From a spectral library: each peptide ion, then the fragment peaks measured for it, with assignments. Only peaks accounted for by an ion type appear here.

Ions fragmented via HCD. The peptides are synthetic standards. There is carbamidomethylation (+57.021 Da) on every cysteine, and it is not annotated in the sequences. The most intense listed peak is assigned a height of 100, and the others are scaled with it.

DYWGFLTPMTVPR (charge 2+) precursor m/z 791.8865
159.091 25 imm W
272.170 22 y2
465.174 16 b3
522.196 24 b4
652.844 34 y11 2+
669.266 18 b5
700.377 100 y6
801.426 79 y7
865.379 10 b7-H2O
883.392 21 b7
914.510 57 y8
1061.579 25 y9
1118.602 56 y10
1311.587 9 b11
Conf.: 99%